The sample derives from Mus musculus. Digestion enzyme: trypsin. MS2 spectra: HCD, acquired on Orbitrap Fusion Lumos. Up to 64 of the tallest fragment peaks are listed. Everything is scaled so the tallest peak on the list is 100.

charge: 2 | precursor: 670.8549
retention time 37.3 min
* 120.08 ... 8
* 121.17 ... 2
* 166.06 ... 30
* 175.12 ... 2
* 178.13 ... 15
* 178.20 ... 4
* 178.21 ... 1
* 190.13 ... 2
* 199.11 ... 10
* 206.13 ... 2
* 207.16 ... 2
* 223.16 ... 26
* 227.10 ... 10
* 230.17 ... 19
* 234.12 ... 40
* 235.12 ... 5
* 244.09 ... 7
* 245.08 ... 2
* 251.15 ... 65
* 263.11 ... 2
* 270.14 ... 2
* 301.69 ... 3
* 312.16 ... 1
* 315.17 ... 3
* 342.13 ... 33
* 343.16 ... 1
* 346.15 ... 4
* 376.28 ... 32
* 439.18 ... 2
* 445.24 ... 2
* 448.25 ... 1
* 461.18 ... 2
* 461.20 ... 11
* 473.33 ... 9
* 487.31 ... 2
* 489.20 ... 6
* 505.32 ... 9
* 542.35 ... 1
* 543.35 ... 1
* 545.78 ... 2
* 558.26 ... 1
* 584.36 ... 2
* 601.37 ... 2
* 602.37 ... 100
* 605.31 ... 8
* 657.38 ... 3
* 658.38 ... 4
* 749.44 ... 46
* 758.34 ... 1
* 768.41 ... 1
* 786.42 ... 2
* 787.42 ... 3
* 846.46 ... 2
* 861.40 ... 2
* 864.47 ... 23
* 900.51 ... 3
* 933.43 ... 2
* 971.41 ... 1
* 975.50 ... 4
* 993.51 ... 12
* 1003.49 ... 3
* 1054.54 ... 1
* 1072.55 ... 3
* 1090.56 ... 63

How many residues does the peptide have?
Length: 9 residues.

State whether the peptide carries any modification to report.
Yes. Modification(s): a TMT 6/10/11-plex tag on K9.

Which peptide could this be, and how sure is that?
LHPEDFPEK[+229.1629]
Match confidence: high, 99%
Other possibilities: none found

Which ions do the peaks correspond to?
120.08: Imm-F
199.11: internal PE-CO
223.16: a_2
227.10: internal PE
230.17: whole tag
235.12: internal HP
245.08: internal ED
251.15: b_2
342.13: internal PED
376.28: y_1
487.31: y_2-H2O
489.20: internal PEDF
505.32: y_2
545.78: y_7^2+
584.36: y_3-H2O
602.37: y_3
605.31: y_8-H2O^2+
749.44: y_4
846.46: y_5-H2O
864.47: y_5
975.50: y_6-H2O
993.51: y_6
1072.55: y_7-H2O
1090.56: y_7

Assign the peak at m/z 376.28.
Identity of m/z 376.28: y_1 - the last residue (K), charge 1+.